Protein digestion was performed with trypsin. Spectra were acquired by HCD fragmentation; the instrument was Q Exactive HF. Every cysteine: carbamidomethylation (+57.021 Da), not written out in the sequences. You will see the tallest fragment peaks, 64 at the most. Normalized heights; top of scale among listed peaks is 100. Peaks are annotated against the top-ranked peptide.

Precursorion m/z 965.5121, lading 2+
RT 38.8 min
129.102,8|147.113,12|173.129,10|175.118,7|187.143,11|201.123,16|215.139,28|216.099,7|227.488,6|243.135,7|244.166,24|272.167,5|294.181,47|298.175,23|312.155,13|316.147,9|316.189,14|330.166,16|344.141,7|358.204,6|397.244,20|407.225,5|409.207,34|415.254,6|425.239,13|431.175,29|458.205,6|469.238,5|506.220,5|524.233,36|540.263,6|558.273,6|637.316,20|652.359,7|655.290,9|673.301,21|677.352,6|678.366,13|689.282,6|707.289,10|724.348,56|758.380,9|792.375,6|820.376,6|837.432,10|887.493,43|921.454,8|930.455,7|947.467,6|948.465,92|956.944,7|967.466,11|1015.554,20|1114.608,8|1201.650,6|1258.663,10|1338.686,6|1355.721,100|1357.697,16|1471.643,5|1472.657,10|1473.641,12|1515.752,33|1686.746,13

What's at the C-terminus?
Arginine, symbol R.

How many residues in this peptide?
Length: 18 residues.

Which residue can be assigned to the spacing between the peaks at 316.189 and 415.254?
The gap amounts to 99.065; the matching residue is valine (V) at residue mass 99.068.

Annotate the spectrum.
175.118 -> y1, 677.352 -> y6, 887.493 -> y8, 1015.554 -> y9, 1114.608 -> y10, 1201.650 -> y11, 1258.663 -> y12, 1355.721 -> y13, 678.366 -> y13²⁺, 1515.752 -> y14, 758.380 -> y14²⁺, 215.139 -> b2, 316.189 -> b3, 415.254 -> b4, 358.204 -> y3-NH3, 1338.686 -> y13-NH3, 298.175 -> b3-H2O, 397.244 -> b4-H2O, 187.143 -> a2, 458.205 -> int. TVCP, 469.238 -> int. PGSVQ

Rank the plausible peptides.
#1 TLTVCPGSVQPLSSQSLR (99%)